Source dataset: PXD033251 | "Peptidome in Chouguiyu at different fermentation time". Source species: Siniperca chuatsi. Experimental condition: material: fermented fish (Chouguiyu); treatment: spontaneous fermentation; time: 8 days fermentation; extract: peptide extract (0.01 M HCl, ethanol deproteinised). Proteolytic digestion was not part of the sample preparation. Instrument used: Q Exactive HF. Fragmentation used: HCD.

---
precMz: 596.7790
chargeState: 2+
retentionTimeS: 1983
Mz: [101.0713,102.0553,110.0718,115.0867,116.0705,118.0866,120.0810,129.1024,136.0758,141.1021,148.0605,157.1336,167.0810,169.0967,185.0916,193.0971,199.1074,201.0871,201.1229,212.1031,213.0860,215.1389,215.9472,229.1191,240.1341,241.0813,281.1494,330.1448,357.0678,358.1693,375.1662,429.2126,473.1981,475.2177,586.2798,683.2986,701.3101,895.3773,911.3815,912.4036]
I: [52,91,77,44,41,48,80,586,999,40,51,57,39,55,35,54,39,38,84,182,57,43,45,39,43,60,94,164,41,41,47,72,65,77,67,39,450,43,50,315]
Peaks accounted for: 118.09 [y1+ +V], 281.15 [y2+ +Y], 358.17 [b4+], 473.20 [b5+ +D], 586.28 [b6+ +L], 701.31 [b7+ +D], 912.40 [b9+ +PN], 475.22 [y4-NH3+], 169.10 [b2-NH3+], 683.30 [b7-H2O+], 895.38 [b9-NH3+], 185.09 [internal DP-CO], 201.12 [internal DL-CO], 212.10 [internal PN], 213.09 [internal DP], 229.12 [internal DL], 375.17 [internal PNY], 136.08 [Imm-Y]
Suggested sequence: KGGDDLDPNYV, probability 99%
Formula: C51H77N13O20
Monoisotopic mass: 1191.5408 Da
Precursor mass error: +2.2 ppm
Matched intensity: 60%
Bond coverage: 6 of 10
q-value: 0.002
Observed mass: 1191.543 Da
Residues whose order the peaks leave open: K1-D4, P8-N9